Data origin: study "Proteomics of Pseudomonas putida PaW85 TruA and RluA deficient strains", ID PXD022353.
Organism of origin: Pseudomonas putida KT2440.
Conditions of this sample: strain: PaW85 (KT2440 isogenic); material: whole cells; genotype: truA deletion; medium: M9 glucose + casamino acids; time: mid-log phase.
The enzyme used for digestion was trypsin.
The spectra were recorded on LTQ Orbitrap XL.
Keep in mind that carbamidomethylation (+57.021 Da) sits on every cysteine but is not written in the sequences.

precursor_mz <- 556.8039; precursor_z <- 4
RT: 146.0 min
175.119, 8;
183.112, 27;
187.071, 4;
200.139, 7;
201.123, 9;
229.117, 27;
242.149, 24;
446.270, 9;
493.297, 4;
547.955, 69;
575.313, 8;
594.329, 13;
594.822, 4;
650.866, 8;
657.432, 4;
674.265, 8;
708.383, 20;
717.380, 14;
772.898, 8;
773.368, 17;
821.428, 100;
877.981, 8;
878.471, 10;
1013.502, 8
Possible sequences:
1. IQVELPEDISDKDRQGILR	secure, 99%
Monoisotopic mass: 2223.1859 Da | Mass error: +0.3 ppm | Explained intensity: 78% | Bonds covered: 9 of 18 | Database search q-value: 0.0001 | Species: Pseudomonas putida | Neutral mass: 2223.186 Da | Order not shown by the fragments: I1-Q2, V3-E4, S10-D11, K12-L18
Marked peaks:
175.12	y(1)
183.11	int(IS-H2O)
201.12	int(IS)
229.12	int(VE)
242.15	b(2)
493.30	y(8) 2+
547.96	y(14) 3+
594.33	y(10) 2+
650.87	y(11) 2+
708.38	y(12) 2+
772.90	y(13) 2+
821.43	y(14) 2+
877.98	y(15) 2+